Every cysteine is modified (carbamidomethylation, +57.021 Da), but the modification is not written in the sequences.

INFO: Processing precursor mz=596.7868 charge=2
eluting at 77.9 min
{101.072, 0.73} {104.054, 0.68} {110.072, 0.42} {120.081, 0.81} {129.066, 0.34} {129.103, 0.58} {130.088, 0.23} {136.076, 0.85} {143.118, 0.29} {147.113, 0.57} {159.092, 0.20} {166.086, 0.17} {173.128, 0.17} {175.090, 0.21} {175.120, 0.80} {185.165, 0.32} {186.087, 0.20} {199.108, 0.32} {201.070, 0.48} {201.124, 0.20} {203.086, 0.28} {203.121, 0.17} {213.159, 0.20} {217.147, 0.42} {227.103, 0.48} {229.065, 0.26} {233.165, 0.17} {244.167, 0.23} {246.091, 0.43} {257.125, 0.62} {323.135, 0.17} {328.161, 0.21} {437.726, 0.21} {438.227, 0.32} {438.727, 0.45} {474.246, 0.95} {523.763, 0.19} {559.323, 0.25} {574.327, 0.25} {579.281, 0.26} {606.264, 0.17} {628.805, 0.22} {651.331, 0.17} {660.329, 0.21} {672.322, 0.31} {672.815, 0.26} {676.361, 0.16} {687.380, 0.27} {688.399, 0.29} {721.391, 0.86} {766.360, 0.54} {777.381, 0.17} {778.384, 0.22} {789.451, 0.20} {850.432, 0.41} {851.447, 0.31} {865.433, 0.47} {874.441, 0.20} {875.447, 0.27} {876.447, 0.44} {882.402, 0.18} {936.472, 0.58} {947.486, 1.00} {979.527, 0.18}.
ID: MNPEFADQIK 0.99
Mods: none | Formula: C52H81N13O17S | Error: -0.3 ppm | Explained intensity: 32% | Neutral mass: 1191.559 Da | Order not shown by the fragments: M1-N2, F5-I9
Explained peaks:
immonium Q 101.07
immonium M 104.05
immonium F 120.08
y_1-18 129.10
y_1-17 130.09
y_1 147.11
b_2-17 229.07
b_2 246.09
y_8(2+) 474.25
y_6 721.39
y_7 850.43
y_8 947.49

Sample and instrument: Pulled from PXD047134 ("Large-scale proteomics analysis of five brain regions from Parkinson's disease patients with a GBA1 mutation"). Sample origin: Homo sapiens. Conditions of this sample: material: brain tissue; clinical group: idiopathic Parkinson's disease. Proteins were subjected to digestion with trypsin. Mass spectrometer: Q Exactive HF. Fragmentation method: HCD.